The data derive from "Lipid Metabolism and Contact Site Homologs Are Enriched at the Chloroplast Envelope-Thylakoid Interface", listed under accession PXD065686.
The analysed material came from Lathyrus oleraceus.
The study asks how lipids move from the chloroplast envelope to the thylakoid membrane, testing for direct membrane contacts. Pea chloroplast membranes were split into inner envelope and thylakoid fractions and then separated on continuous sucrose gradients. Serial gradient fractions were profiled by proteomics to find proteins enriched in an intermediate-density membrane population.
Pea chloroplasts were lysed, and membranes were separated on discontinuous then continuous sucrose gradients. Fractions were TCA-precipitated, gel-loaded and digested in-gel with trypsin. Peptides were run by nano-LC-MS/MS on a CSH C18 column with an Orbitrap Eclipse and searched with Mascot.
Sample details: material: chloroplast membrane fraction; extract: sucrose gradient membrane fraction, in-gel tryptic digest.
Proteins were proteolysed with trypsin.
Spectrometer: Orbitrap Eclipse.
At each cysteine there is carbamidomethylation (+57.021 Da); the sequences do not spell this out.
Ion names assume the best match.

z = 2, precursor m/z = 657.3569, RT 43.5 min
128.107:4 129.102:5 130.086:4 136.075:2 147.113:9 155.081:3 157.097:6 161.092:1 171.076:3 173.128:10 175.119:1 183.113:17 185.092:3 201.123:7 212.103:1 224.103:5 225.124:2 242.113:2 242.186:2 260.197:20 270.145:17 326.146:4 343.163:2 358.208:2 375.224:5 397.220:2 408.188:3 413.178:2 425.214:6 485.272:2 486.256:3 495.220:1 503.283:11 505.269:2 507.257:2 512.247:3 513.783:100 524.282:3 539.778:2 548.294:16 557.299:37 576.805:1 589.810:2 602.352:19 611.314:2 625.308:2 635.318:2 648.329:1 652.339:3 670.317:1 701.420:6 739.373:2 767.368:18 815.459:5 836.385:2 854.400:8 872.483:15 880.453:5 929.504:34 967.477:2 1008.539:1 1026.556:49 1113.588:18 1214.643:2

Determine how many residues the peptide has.
13 residues long.

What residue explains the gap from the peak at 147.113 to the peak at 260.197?
They sit 113.084 apart, and that matches leucine or isoleucine (L/I) (residue mass 113.084).

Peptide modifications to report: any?
No, there is none to report.

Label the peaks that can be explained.
| m/z | ion |
|---|---|
| 147.113 | y1 +K |
| 260.197 | y2 +I |
| 375.224 | y3 +D |
| 503.283 | y4 +Q |
| 602.352 | y5 +V |
| 701.420 | y6 +V |
| 815.459 | y7 +N |
| 872.483 | y8 +G |
| 929.504 | y9 +G |
| 1026.556 | y10 +P |
| 513.783 | y10++ |
| 1113.588 | y11 +S |
| 557.299 | y11++ |
| 1214.643 | y12 +T |
| 201.123 | b2 +VT |
| 129.102 | y1-H2O |
| 130.086 | y1-NH3 |
| 242.186 | y2-H2O |
| 485.272 | y4-H2O |
| 486.256 | y4-NH3 |
| 1008.539 | y10-H2O |
| 505.269 | y10-NH3++ |
| 548.294 | y11-H2O++ |
| 183.113 | b2-H2O |
| 270.145 | b3-H2O |
| 173.128 | a2 |
| 155.081 | internal PG |
| 157.097 | internal SP-CO |
| 185.092 | internal SP |
| 212.103 | internal PGG |
| 224.103 | internal SPG-H2O |
| 242.113 | internal SPG |
| 326.146 | internal PGGN |
| 343.163 | internal VQD |
| 425.214 | internal PGGNV |
| 524.282 | internal PGGNVV |

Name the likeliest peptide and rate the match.
  VTSPGGNVVQDIK - 0.99